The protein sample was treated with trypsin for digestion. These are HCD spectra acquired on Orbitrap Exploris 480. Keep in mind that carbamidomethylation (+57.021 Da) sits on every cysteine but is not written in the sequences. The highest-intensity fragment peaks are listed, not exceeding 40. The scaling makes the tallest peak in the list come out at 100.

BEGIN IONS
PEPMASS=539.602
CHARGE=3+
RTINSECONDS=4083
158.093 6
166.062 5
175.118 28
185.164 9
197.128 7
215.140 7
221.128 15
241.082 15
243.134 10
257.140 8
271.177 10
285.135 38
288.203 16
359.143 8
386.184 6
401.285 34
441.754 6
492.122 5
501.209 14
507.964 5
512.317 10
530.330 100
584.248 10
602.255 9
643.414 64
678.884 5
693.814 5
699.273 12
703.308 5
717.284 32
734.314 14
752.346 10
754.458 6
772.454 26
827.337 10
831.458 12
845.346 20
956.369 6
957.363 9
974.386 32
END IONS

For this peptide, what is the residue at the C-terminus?
Arginine (R).

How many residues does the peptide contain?
It has 13 residues.

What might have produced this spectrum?
FHTDTDQEIELIR
How sure: 0.99

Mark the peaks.
m/z 530.33: y4
m/z 643.41: y5
m/z 285.14: b2
m/z 401.29: y3
m/z 974.39: b8
m/z 717.28: b6
m/z 175.12: y1
m/z 772.45: y6
m/z 845.35: b7
m/z 288.20: y2
m/z 501.21: b4
m/z 699.27: b6-H2O
m/z 512.32: y4-H2O
m/z 243.13: EI internal
m/z 827.34: b7-H2O
m/z 271.18: y2-NH3
m/z 584.25: b5-H2O
m/z 957.36: b8-NH3
m/z 602.26: b5
m/z 359.14: b6++
m/z 257.14: a2
m/z 215.14: EI-CO internal
m/z 956.37: b8-H2O
m/z 754.46: y6-H2O
m/z 386.18: b3
m/z 158.09: y1-NH3
m/z 441.75: y7-H2O++

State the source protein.
C-1-tetrahydrofolate synthase, cytoplasmic (RvY_06441-1, A0A1D1V4V9, Ramazzottius varieornatus), residues 769 to 781.

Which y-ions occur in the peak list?
y1, y2, y3, y4, y5 and y6.

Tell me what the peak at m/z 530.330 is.
The peak at m/z 530.330 is y4: the last 4 residues (ELIR), charge 1+.